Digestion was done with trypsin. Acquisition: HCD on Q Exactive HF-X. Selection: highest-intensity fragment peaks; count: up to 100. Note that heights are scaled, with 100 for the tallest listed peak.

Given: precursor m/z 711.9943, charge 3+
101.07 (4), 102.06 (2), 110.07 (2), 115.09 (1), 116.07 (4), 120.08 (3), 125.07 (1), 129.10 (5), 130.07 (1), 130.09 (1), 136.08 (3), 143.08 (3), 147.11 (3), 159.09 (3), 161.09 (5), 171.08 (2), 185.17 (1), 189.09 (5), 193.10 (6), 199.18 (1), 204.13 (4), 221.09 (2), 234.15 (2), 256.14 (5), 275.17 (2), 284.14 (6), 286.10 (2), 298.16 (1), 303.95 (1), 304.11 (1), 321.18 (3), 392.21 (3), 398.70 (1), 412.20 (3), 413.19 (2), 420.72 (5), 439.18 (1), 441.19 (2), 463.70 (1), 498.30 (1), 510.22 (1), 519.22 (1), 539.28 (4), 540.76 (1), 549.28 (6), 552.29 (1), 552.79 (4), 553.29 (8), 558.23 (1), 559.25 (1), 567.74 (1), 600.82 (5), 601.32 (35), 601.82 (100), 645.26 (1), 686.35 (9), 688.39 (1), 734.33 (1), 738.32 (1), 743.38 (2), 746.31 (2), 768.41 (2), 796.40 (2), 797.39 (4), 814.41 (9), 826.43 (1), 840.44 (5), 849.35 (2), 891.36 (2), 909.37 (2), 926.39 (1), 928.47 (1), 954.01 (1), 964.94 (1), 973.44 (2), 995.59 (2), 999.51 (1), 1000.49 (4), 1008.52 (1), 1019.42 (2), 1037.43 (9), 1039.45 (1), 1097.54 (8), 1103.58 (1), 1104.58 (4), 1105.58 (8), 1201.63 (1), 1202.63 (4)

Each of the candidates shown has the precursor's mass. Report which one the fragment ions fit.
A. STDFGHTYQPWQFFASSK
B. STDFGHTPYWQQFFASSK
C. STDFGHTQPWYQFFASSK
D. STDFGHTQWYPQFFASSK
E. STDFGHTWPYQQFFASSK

STDFGHTYQPWQFFASSK, labeled A. Matching the b and y ions to the spectrum gives 20 for A, 13 for B, 13 for C, 13 for D and 13 for E.

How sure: high, 99%
Peak annotations:
101.07  Q immonium
110.07  H immonium
120.08  F immonium
129.10  y1-18
130.09  y1-17
136.08  Y immonium
147.11  y1
159.09  W immonium
161.09  y3(2+)
171.08  b2-18
189.09  b2
234.15  y2
286.10  b3-18
304.11  b3
321.18  y3
392.21  y4
398.70  y7-18(2+)
412.20  internal QPW
510.22  b9-18(2+)
519.22  b9(2+)
539.28  y5
540.76  y9-17(2+)
549.28  y9(2+)
567.74  b10(2+)
645.26  b6
686.35  y6
746.31  b7
796.40  y7-18
797.39  y7-17
814.41  y7
891.36  b8-18
909.37  b8
964.94  y16-17(2+)
973.44  y16(2+)
1000.49  y8
1019.42  b9-18
1037.43  b9
1097.54  y9